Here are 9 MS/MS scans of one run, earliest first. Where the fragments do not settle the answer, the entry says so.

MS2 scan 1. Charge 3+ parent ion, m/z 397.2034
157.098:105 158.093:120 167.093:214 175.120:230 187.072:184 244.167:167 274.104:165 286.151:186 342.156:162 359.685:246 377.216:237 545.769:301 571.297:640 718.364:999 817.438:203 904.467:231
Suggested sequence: VGESVFH[+57.0215]TTR
Reliability: fairly high, 90%
Other candidates: none close
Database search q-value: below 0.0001
Species: Mus musculus
Matched peaks: 157.098 -> b2 | 158.093 -> y1-NH3 | 175.120 -> y1 | 187.072 -> int GE | 274.104 -> int GES | 286.151 -> y4++ | 342.156 -> int FH[+57.0215] | 359.685 -> y5++ | 377.216 -> y3 | 545.769 -> y9++ | 571.297 -> y4 | 718.364 -> y5 | 817.438 -> y6 | 904.467 -> y7

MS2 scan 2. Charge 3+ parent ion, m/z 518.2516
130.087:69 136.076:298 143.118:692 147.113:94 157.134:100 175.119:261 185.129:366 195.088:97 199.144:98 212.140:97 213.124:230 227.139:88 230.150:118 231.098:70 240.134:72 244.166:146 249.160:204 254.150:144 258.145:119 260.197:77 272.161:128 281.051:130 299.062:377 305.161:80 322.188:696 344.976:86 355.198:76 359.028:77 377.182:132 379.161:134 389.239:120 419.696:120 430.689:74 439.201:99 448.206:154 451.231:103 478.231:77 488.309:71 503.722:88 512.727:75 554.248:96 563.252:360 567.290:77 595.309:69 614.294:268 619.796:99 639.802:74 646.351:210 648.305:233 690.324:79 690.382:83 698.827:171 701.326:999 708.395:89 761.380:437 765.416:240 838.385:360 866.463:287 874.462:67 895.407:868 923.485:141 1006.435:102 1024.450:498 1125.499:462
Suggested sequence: unknown

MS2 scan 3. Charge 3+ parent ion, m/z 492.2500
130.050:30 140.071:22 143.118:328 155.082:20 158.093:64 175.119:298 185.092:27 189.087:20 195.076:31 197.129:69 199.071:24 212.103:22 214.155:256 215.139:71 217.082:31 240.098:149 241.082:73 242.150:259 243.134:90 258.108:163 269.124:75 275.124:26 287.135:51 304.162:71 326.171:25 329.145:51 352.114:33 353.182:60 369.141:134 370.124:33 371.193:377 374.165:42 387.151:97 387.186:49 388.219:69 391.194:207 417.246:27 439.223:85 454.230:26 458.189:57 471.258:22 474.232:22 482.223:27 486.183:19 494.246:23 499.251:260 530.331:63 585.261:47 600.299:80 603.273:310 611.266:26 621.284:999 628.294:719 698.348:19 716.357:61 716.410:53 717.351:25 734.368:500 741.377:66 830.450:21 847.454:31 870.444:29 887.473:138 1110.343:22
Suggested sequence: [+57.0215]-LAEQELIETSER
Reliability: medium, 75%
Other candidates: none close
Matched peaks: 143.118 -> a1 | 158.093 -> y1-NH3 | 175.119 -> y1 | 189.087 -> int TS | 199.071 -> int SE-H2O | 214.155 -> a2 | 215.139 -> int EL-CO | 217.082 -> int SE | 240.098 -> int EQ-H2O | 242.150 -> b2 | 243.134 -> int EL | 258.108 -> int EQ | 287.135 -> y2-NH3 | 304.162 -> y2 | 329.145 -> int AEQ | 353.182 -> b3-H2O | 369.141 -> int EQE-H2O | 371.193 -> b3 | 374.165 -> y3-NH3 | 387.151 -> int EQE | 391.194 -> y3 | 458.189 -> int AEQE | 471.258 -> a4 | 474.232 -> y4-H2O | 482.223 -> b4-NH3 | 499.251 -> b4 | 600.299 -> a5 | 603.273 -> y5-H2O | 611.266 -> b5-NH3 | 621.284 -> y5 | 628.294 -> b5 | 716.357 -> y6-H2O | 734.368 -> y6 | 741.377 -> b6 | 847.454 -> y7

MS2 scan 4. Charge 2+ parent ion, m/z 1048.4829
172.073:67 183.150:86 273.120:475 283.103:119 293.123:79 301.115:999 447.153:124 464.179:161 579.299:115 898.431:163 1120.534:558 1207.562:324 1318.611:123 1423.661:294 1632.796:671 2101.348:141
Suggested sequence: [+57.0215]-NEYPLSQSPNC[+57.0215]GITTTEK
Reliability: very low, 35%
Other candidates: none close
Matched peaks: 172.073 -> b1 | 273.120 -> a2 | 283.103 -> b2-H2O | 301.115 -> b2 | 447.153 -> b3-NH3 | 464.179 -> b3 | 579.299 -> y5 | 898.431 -> y16++ | 1120.534 -> y10 | 1207.562 -> y11 | 1632.796 -> y15

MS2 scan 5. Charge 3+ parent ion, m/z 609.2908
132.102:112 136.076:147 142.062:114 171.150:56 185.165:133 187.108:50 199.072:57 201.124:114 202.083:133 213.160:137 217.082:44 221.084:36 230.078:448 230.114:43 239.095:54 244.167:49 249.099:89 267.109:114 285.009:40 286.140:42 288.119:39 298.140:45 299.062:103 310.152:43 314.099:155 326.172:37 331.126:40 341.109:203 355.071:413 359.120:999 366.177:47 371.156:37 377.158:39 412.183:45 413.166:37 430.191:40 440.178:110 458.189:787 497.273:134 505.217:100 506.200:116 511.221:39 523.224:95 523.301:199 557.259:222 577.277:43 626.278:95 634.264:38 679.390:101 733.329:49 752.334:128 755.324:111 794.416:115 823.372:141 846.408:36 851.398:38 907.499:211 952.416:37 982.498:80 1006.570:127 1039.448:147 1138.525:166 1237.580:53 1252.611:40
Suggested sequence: [+57.0215]-DGEVVSEATQQQHEVL
Reliability: low, 40%
Other candidates: none close
Matched peaks: 132.102 -> y1 | 187.108 -> int VS | 199.072 -> int SE-H2O | 202.083 -> a2 | 213.160 -> y2-H2O | 217.082 -> int SE | 230.078 -> b2 | 230.114 -> int TQ | 249.099 -> int HE-H2O | 267.109 -> int HE | 286.140 -> int GEV | 288.119 -> int SEA | 331.126 -> a3 | 341.109 -> b3-H2O | 359.120 -> b3 | 366.177 -> int HEV | 430.191 -> a4 | 440.178 -> b4-H2O | 458.189 -> b4 | 497.273 -> y4 | 523.224 -> int QQHE | 557.259 -> b5 | 626.278 -> b6-H2O | 755.324 -> b7-H2O | 982.498 -> y8

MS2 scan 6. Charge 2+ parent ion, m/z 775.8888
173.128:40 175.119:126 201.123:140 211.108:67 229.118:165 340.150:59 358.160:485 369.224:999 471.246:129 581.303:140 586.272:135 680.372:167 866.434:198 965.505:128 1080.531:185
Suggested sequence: [+27.9949]-TVELDVADVPDPPR
Reliability: fairly high, 85%
Other candidates: none close
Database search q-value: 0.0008
Species: Mus musculus
Matched peaks: 175.119 -> y1 | 201.123 -> a2 | 211.108 -> b2-H2O | 229.118 -> b2 | 340.150 -> b3-H2O | 358.160 -> b3 | 369.224 -> y3 | 471.246 -> b4 | 581.303 -> y5 | 586.272 -> b5 | 680.372 -> y6 | 866.434 -> y8 | 965.505 -> y9 | 1080.531 -> y10

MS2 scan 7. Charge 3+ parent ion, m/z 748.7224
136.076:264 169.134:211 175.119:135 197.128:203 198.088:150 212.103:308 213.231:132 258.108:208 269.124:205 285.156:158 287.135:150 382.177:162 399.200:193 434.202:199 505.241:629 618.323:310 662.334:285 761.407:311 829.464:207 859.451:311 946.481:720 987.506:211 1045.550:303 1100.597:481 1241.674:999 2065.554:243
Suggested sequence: [+57.0215]-ASAFALQEQPVVNAVIDDATK
Reliability: low, 40%
Other candidates: none close
Matched peaks: 169.134 -> int PV-CO | 197.128 -> int PV | 198.088 -> b2-H2O | 258.108 -> int QE | 269.124 -> b3-H2O | 285.156 -> int VNA | 287.135 -> b3 | 434.202 -> b4 | 505.241 -> b5 | 618.323 -> b6 | 662.334 -> y6 | 761.407 -> y7 | 946.481 -> y9 | 1045.550 -> y10 | 1241.674 -> y12

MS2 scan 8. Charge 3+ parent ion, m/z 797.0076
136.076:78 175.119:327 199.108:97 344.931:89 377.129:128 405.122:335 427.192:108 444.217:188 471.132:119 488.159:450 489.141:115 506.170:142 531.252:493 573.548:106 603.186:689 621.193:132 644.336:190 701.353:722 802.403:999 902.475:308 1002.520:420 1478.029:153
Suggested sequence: C[+57.0215]N[-17.0265]FTDVSEC[+57.0215]QYTVTGLSPGDR
Reliability: medium, 75%
Other candidates: none close
Matched peaks: 136.076 -> Imm-Y | 175.119 -> y1 | 377.129 -> a3 | 405.122 -> b3 | 427.192 -> y4-NH3 | 444.217 -> y4 | 488.159 -> b4-H2O | 489.141 -> b4-NH3 | 506.170 -> b4 | 531.252 -> y5 | 603.186 -> b5-H2O | 621.193 -> b5 | 644.336 -> y6 | 701.353 -> y7 | 802.403 -> y8 | 1002.520 -> y10

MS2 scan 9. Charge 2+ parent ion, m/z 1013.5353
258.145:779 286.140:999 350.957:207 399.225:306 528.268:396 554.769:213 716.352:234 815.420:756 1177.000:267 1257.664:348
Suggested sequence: [+57.0215]-DLLELQTLIDVHFEQR
Reliability: very low, 35%
Other candidates: none close
Matched peaks: 258.145 -> a2 | 286.140 -> b2 | 399.225 -> b3 | 528.268 -> b4 | 716.352 -> y5 | 815.420 -> y6 | 1257.664 -> y10

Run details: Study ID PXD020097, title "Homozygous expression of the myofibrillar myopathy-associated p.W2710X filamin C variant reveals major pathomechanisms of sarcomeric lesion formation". The specimen is from Mus musculus. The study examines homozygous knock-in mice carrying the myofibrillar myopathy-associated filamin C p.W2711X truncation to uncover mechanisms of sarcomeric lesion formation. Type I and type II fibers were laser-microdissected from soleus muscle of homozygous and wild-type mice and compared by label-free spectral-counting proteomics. The sample: material: soleus muscle fiber sarcoplasm, laser-microdissected; extract: tryptic digest. The protease used was trypsin. Mass spectrometer used: Q Exactive.